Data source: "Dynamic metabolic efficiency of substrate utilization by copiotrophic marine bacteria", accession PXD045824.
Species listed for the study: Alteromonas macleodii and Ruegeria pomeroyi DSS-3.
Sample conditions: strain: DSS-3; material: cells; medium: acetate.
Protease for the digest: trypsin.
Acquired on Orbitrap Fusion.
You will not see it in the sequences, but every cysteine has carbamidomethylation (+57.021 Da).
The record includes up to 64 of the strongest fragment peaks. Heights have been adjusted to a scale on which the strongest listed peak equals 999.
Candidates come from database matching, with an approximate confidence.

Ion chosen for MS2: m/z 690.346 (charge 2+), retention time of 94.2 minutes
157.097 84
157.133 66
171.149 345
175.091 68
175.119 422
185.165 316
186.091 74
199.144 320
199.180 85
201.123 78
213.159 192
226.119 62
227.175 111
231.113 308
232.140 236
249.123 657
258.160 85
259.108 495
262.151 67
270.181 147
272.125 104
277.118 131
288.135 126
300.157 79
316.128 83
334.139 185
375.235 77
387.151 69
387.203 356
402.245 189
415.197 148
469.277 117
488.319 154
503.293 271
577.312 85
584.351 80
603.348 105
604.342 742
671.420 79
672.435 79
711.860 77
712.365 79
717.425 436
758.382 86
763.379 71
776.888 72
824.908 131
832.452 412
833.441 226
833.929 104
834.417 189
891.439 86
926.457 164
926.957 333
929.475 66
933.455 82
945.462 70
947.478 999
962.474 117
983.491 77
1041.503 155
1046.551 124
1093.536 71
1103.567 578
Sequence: EFGVDDITTGIGR
Match confidence: very strong
Runners-up: none close
Monoisotopic mass: 1378.6729 Da; Backbone bonds with an ion: 10 of 12; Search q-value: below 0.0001; Protein's organism: Ruegeria pomeroyi
Interpreted peaks: y9 (947.478), y6 (604.342), a2 (249.123), y11 (1103.567), b2-H2O (259.108), y7 (717.425), y1 (175.119), y8 (832.452), y5 (503.293), y2 (232.140), y4 (402.245), b3 (334.139), b4-H2O (415.197), b2 (277.118), y10 (1046.551), internal-GVD (272.125), internal-GV (157.097), b3-H2O (316.128), internal-GVDD (387.151), y9-H2O (929.475)